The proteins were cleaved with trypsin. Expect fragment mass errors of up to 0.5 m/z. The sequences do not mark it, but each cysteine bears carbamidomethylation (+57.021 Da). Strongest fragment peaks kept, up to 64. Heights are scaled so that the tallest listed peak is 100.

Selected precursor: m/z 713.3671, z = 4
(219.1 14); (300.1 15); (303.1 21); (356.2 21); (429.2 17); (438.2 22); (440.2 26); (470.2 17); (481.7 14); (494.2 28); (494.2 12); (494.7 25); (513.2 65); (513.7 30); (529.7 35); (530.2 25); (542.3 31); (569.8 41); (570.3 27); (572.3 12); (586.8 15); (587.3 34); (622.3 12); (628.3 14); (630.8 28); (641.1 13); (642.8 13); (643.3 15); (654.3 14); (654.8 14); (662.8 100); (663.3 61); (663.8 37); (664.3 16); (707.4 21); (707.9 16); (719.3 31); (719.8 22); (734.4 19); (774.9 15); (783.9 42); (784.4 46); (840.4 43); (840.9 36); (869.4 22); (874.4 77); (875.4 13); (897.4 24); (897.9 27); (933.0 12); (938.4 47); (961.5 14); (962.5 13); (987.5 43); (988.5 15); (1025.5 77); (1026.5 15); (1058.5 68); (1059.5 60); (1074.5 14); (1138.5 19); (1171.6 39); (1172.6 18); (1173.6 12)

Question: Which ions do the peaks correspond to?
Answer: 219.1 a2+, 303.1 y3+, 440.2 y4+, 494.2 b9++, 513.2 y9++, 529.7 b10++, 542.3 b5+, 569.8 y10++, 587.3 y5+, 622.3 y16+++, 643.3 b12++, 662.8 y11++, 707.4 b13++, 719.3 y12++, 734.4 y6+, 784.4 y13++, 840.4 y14++, 874.4 b8+, 875.4 b8+ iso1, 897.4 y15++, 933.0 y16++, 938.4 y8+, 987.5 b9+, 988.5 b9+ iso1, 1025.5 y9+, 1026.5 y9+ iso1, 1058.5 b10+, 1138.5 y10+, 1171.6 b11+, 1172.6 b11+ iso1

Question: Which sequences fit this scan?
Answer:
1. VFSAHFGQLAIIEIWLSGM(+15.99)FFHGAR	99%